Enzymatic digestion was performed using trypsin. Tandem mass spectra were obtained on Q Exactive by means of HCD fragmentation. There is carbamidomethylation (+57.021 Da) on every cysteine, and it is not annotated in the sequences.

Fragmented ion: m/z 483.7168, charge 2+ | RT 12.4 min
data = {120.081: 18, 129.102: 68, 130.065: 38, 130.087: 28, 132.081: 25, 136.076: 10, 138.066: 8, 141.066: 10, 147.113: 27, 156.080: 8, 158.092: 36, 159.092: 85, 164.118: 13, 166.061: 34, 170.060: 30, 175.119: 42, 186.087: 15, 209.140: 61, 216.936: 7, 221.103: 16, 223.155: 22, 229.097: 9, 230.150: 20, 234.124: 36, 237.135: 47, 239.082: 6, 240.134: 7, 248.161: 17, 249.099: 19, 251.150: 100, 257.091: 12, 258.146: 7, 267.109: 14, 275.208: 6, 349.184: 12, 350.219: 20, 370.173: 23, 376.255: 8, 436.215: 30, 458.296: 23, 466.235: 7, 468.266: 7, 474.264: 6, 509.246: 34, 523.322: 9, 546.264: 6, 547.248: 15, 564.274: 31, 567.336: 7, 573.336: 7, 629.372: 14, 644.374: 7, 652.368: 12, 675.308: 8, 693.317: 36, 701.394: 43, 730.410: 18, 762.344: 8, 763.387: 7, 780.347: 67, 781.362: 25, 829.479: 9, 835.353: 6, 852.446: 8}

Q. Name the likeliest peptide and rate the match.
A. WSEQSSSR (very strong)

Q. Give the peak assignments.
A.
158.092 → y(1)-NH3
159.092 → Imm-W
175.119 → y(1)
349.184 → y(3)
436.215 → y(4)
546.264 → y(5)-H2O
547.248 → y(5)-NH3
564.274 → y(5)
675.308 → y(6)-H2O
693.317 → y(6)
762.344 → y(7)-H2O
780.347 → y(7)

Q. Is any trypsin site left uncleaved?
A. None.

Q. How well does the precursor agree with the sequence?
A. By calculation the m/z is 483.7174, which means an error of -1.3 ppm.